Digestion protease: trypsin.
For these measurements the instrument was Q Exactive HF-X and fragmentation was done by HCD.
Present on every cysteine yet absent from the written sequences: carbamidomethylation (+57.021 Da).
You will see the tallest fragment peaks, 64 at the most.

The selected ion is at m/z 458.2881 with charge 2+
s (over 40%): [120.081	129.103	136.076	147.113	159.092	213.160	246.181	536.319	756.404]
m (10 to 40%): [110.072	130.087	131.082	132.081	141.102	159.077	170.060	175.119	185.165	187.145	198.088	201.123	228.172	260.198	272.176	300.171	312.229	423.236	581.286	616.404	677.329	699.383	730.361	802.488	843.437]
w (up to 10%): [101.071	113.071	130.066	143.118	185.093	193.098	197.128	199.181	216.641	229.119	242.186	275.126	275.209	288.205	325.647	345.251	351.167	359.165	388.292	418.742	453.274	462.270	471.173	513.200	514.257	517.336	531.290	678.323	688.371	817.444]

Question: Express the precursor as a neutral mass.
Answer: A neutral mass of 914.562 Da follows from (m/z − 1.00728) × 2.

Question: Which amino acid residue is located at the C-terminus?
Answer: Lysine, symbol K.

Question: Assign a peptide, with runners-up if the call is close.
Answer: IWVELKK
Match confidence: 0.99
Other possibilities: nothing close

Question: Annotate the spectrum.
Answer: 129.10 (y1-H2O) | 130.09 (y1-NH3) | 147.11 (y1) | 159.09 (imm. W) | 272.18 (a2) | 275.21 (y2) | 300.17 (b2) | 388.29 (y3) | 517.34 (y4) | 616.40 (y5) | 802.49 (y6)